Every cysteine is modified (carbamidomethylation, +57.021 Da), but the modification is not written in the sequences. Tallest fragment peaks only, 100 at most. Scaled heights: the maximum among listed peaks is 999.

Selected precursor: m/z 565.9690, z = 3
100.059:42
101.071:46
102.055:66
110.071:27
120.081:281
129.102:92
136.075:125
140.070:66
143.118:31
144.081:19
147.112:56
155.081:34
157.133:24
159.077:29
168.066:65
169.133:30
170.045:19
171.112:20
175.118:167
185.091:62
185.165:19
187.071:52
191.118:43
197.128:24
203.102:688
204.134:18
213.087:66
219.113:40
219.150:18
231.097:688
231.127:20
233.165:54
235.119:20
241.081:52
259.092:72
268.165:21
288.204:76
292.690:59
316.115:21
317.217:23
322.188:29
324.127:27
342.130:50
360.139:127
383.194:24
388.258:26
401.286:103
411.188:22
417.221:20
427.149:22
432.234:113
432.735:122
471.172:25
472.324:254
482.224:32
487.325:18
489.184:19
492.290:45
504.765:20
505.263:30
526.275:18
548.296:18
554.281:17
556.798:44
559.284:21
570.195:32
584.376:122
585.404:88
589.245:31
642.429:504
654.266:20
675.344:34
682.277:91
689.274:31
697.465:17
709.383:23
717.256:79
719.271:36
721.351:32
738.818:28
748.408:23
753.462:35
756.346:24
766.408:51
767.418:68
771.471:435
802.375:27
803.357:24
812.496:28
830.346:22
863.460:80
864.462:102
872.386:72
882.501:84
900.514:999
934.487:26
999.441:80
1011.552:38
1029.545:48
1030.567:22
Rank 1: KFQESTYDLPVALGK (prob. 0.90)
Modifications: none
Precursor mass error: -1.6 ppm
Share of listed intensity explained: 14%
Cleavages seen: 9 of 14
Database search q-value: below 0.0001
Precursor neutral mass: 1694.885 Da
Peak identities: Imm-Q at 101.071; Imm-E at 102.055; Imm-F at 120.081; y(1)-H2O at 129.102; Imm-Y at 136.075; y(1) at 147.112; y(2) at 204.134; y(6)++ at 292.690; y(3) at 317.217; y(4) at 388.258; y(5) at 487.325; y(6) at 584.376; y(7) at 697.465; b(6) at 721.351; b(14)-H2O++ at 766.408; y(8) at 812.496; b(8) at 999.441
Further peaks fit a co-eluting peptide: TEEEGLALIR, charge 2, m/z 565.80; its peaks: y(1) at 175.118; b(2) at 231.097; y(2) at 288.204; b(3) at 360.139; y(3) at 401.286; y(4) at 472.324; b(4) at 489.184; y(5) at 585.404; y(6) at 642.429; y(7) at 771.471; y(8) at 900.514

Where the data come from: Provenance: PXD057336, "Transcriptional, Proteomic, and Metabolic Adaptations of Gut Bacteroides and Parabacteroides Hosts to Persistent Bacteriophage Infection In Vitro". Protein digestion was performed with trypsin. Instrument: Orbitrap Exploris 480; fragmentation: HCD.